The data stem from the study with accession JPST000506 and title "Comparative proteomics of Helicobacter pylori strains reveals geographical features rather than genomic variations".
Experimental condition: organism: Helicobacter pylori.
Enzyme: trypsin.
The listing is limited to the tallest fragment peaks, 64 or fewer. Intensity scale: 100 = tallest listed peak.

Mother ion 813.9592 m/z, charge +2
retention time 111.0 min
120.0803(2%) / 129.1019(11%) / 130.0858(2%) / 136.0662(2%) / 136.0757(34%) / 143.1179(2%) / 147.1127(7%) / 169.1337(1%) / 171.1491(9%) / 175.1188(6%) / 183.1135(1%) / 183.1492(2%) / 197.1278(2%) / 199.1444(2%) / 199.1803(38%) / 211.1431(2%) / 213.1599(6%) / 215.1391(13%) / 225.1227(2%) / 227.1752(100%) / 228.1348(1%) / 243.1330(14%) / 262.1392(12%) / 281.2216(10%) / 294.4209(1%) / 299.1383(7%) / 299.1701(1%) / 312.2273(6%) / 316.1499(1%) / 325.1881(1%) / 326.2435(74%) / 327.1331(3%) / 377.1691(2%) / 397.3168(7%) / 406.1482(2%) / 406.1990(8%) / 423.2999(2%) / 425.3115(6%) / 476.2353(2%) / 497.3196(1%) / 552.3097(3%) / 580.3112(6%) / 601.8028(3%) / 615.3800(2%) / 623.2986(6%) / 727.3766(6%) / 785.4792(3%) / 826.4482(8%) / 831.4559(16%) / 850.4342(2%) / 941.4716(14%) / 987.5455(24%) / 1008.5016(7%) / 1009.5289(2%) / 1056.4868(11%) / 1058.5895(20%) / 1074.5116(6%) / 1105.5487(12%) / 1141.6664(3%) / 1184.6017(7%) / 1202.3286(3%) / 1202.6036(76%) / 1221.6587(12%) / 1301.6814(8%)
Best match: IIVVPPGTQVFVDDK
Reliability: very high, 99%
Lower-ranked matches: n/a
PTMs: none
Chemical formula: C76H123N17O22
Precursor mass error: +0.6 ppm
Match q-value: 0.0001
Interpreted peaks: 120.0803 -> imm. F, 129.1019 -> y1-18, 130.0858 -> y1-17, 147.1127 -> y1, 169.1337 -> internal-VP-28, 171.1491 -> internal-VV-28, 197.1278 -> internal-VP, 199.1444 -> internal-VV, 199.1803 -> a2, 213.1599 -> internal-IV, 227.1752 -> b2, 228.1348 -> internal-QV, 262.1392 -> y2, 312.2273 -> internal-IVV, 326.2435 -> b3, 377.1691 -> y3, 397.3168 -> a4, 425.3115 -> b4, 476.2353 -> y4, 580.3112 -> internal-PPGTQV, 601.8028 -> y11(2+), 623.2986 -> y5, 850.4342 -> y7, 1008.5016 -> y9, 1105.5487 -> y10, 1184.6017 -> y11-18, 1202.6036 -> y11, 1301.6814 -> y12